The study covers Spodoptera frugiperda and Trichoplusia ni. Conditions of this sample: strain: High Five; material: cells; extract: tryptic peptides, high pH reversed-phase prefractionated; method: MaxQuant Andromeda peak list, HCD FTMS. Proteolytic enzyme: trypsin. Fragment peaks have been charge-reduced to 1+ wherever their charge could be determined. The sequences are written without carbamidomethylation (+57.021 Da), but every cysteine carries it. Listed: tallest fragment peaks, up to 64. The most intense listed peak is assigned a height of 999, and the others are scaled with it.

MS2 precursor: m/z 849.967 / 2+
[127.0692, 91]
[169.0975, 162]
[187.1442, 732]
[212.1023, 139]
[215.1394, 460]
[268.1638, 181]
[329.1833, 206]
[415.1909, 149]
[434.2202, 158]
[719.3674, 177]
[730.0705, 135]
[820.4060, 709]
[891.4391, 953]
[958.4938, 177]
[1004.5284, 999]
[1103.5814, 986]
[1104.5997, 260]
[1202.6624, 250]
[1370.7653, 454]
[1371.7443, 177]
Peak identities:
ion	m/z
y4+	434.22
y7+	719.37
y8+	820.41
y9+	891.44
y10+	1004.53
y11+	1103.58
y12+	1202.66
y14+	1370.77
b2+	215.14
b3+	329.18
a2+	187.14
PA internal	169.10
NP internal	212.10
PAV internal	268.16
Top candidate: TINPAVVLATGDLTDAK, 99%
Modified residues: none
Matched intensity: 87%
Backbone bonds with an ion: 9 of 16
Protein's organism: Trichoplusia ni
Measured neutral mass: 1697.919 Da
Order not fixed by the main ion series: T1-I2, P4-A5, G11-L13, T14-K17